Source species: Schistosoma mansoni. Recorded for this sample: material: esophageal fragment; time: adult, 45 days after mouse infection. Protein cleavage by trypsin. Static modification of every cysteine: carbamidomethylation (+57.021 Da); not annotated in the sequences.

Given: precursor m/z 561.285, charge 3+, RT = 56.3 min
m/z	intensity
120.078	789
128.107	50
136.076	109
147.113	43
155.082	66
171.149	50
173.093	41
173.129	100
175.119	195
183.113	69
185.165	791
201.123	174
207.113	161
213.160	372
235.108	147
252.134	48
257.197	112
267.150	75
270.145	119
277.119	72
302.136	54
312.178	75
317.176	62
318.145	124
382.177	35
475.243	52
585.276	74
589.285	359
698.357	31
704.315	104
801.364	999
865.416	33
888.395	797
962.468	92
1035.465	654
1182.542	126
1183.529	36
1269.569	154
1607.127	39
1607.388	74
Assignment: LVVTSFFSPDNYHR (prob. 0.99)
Modified residues: none
Calculated mass: 1680.8260 Da
Explained intensity: 72%
From protein: Splicing factor U2AF subunit (C4Q2F6)
Location: 505-518
Order not fixed by the main ion series: L1-V2, V3-T4
Fragment ions: 136.076 = immonium Y; 173.129 = int(VT-CO); 175.119 = y1; 183.113 = int(VT-H2O); 185.165 = a2; 201.123 = int(VT); 207.113 = int(SF-CO); 213.160 = b2; 235.108 = int(SF); 312.178 = y2; 382.177 = int(SFF); 475.243 = y3; 589.285 = y4; 704.315 = y5; 801.364 = y6; 888.395 = y7; 1035.465 = y8; 1182.542 = y9; 1269.569 = y10